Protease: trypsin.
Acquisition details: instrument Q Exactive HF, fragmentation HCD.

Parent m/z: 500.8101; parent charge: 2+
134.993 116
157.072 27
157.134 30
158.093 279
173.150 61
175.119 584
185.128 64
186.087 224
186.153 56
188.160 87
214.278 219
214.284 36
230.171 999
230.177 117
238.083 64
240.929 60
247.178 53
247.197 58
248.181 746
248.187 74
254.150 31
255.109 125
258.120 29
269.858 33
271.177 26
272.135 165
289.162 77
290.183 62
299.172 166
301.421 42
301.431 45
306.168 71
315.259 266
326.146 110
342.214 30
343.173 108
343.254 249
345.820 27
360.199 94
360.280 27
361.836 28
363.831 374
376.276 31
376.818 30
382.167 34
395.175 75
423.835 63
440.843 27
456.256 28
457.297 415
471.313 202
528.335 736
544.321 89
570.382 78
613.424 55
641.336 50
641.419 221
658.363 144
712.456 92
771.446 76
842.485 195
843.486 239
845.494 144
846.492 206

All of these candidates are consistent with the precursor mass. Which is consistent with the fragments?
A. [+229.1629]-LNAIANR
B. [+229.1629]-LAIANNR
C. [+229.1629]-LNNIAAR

Option A.

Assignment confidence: secure
What each peak is: cleaved tag 230.171, b3+ 528.335, y1+ 175.119, b2+ 457.297, y1-NH3+ 158.093, a1+ 315.259, b1+ 343.254, b4+ 641.419, internal NAI 299.172, y2-NH3+ 272.135, y6+ 658.363, y3-NH3+ 343.173, y3+ 360.199, b5+ 712.456, y5+ 544.321, y2+ 289.162, a4+ 613.424, y6-NH3+ 641.336, y4-NH3+ 456.256